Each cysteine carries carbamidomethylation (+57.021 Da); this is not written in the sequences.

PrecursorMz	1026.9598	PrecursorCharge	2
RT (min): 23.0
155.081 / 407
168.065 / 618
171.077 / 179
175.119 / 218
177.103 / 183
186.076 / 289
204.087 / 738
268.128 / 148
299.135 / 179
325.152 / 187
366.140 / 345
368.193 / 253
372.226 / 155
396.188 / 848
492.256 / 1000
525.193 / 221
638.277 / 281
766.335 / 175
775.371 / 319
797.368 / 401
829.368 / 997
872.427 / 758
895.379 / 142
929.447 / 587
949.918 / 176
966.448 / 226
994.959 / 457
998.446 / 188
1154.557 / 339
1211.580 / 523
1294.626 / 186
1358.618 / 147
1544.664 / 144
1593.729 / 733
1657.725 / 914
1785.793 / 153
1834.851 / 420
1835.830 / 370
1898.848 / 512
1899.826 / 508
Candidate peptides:
#1 GPP(ox)GAP(ox)GEM(ox)GPQGPPGEP(ox)GFR (0.75)
#2 none of these (0.25)
Measured neutral mass: 2051.905 Da
Explained peaks: 155.081 b(2), 171.077 internal P(ox)G, 175.119 y(1), 268.128 b(3), 299.135 internal GAP(ox)G, 325.152 b(4), 368.193 a(5), 396.188 b(5), 492.256 y(4), 775.371 y(7), 797.368 y(16)-CH4SO²⁺, 829.368 y(16)²⁺, 872.427 y(8), 929.447 y(9), 949.918 y(19)²⁺, 966.448 y(20)-CH4SO²⁺, 994.959 p-CH4SO²⁺, 998.446 y(20)²⁺, 1154.557 y(11), 1211.580 y(12), 1358.618 y(13), 1544.664 y(15), 1593.729 y(16)-CH4SO, 1657.725 y(16), 1785.793 y(18), 1898.848 y(19)

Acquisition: The sample was sourced from Homo sapiens. Sample conditions: material: dermis (de-epithelialized skin); extract: 0.5 M sodium chloride (loosely bound ECM fraction). Peptides were generated by digestion with trypsin. The instrument in this experiment was Q Exactive.